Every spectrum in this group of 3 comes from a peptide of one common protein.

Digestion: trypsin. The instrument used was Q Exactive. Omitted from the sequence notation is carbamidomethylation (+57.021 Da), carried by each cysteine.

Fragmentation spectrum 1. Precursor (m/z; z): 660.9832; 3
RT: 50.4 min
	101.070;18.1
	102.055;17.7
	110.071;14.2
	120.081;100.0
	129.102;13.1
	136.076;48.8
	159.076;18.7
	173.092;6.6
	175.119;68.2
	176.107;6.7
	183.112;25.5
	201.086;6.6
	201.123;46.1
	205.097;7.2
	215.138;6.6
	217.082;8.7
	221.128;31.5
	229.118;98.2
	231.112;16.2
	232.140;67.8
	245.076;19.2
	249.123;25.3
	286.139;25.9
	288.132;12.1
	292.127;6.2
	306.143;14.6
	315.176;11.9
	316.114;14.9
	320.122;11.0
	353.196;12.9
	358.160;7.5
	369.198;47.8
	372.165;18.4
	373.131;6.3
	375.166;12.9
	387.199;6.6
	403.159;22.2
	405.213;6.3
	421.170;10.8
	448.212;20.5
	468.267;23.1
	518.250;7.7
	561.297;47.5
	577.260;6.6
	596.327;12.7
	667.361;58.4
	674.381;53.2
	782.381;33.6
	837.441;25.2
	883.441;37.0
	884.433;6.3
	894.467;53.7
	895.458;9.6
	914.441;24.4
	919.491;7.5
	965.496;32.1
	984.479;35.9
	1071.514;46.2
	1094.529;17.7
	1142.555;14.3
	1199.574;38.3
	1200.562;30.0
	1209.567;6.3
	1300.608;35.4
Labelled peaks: imm. F at 120.081, b(2) at 229.118, y(1) at 175.119, y(6) at 667.361, y(3) at 369.198, y(10) at 1071.514, a(2) at 201.123, y(8) at 883.441, y(9) at 984.479, y(13) at 1300.608, b(7) at 782.381, FT-CO internal at 221.128, b(3) at 286.139, FT internal at 249.123, y(4) at 468.267, TG internal at 159.076, imm. Q at 101.070, FT-H2O internal at 231.112, GFT internal at 306.143, y(11) at 1142.555, imm. H at 110.071, y(5) at 596.327, GFT-H2O internal at 288.132, DGF internal at 320.122, DGFT internal at 421.170, TD internal at 217.082, GF internal at 205.097
Peptide call: IDGFTFTGASTTDAQVGHR (99%)

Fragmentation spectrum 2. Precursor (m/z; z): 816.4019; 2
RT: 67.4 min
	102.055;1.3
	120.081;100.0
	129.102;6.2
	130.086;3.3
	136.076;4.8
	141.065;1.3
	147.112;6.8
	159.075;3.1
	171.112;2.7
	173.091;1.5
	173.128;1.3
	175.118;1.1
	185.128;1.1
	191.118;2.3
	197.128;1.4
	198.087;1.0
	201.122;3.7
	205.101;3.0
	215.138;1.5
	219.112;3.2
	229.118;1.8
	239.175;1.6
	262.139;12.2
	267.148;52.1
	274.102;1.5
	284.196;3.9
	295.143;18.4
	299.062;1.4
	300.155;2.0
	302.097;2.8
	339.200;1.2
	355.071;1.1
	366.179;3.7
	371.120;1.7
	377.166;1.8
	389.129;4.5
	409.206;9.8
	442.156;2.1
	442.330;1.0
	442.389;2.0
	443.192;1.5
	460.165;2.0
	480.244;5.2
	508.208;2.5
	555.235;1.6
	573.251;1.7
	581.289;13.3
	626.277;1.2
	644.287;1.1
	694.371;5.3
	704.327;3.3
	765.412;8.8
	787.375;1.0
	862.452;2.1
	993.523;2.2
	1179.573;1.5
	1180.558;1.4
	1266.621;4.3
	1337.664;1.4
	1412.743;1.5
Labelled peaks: imm. F at 120.081, a(2) at 267.148, b(2) at 295.143, y(5) at 581.289, y(2) at 262.139, y(3) at 409.206, y(7) at 765.412, y(1) at 147.112, y(1)-H2O at 129.102, y(6) at 694.371, y(4) at 480.244, SGED internal at 389.129, y(12) at 1266.621, b(3) at 366.179, DI-CO internal at 201.122, y(1)-NH3 at 130.086, FA internal at 219.112, AS internal at 159.075, GED internal at 302.097, FA-CO internal at 191.118, y(9) at 993.523, DIA internal at 300.155, DI internal at 229.118, IT internal at 215.138, SGE internal at 274.102, TA internal at 173.091, y(13) at 1337.664, IT-H2O internal at 197.128, imm. E at 102.055, AS-H2O internal at 141.065, IA internal at 185.128
Peptide call: FFASGEDIAITAFDK (99%)

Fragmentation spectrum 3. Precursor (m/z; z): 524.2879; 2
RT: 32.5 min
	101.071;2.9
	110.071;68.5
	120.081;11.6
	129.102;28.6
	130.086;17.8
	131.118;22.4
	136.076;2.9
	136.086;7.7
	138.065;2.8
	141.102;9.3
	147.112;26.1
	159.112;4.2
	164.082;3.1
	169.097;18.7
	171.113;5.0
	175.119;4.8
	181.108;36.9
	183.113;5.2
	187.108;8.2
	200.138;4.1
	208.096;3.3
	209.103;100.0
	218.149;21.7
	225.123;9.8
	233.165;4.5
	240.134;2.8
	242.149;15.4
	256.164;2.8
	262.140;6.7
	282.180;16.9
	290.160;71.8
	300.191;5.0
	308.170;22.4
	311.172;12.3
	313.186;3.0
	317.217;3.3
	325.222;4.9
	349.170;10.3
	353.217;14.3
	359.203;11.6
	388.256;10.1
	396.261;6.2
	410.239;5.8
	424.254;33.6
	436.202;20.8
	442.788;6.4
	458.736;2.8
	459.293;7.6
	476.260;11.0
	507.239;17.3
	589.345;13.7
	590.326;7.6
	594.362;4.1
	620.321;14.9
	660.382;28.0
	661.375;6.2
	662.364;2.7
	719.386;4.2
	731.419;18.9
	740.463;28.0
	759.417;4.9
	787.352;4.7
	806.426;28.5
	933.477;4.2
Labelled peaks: y(1)-H2O at 129.102, y(8) at 806.426, y(1) at 147.112, y(4) at 436.202, y(1)-NH3 at 130.086, y(5) at 507.239, SVL-H2O internal at 282.180, b(2) at 242.149, y(6) at 620.321, b(3)-H2O at 311.172, y(3) at 349.170, b(2)-NH3 at 225.123, y(2) at 262.140, b(4)-H2O at 410.239, SVL internal at 300.191, y(7) at 719.386, b(6)-H2O at 594.362, imm. Q at 101.071, y(9)-H2O(2+) at 458.736
Peptide call: IQSVLASSDK (99%)
Probable second peptide in the scan: HAVPAIAAVAK [z=2] - b(2) at 209.103, y(2) at 218.149, b(3) at 308.170, y(3) at 317.217, y(4) at 388.256, y(5) at 459.293, b(5) at 476.260, b(6) at 589.345, b(7) at 660.382, b(8) at 731.419, y(8) at 740.463

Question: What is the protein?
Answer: Uncharacterized protein (HMPREF9195_01374, A0AA87TEP2, Treponema medium).

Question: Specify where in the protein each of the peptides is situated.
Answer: FFASGEDIAITAFDK (156-170), IDGFTFTGASTTDAQVGHR (522-540), IQSVLASSDK (1051-1060).

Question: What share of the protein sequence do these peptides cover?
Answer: They cover 44 of 1215 residues (4%).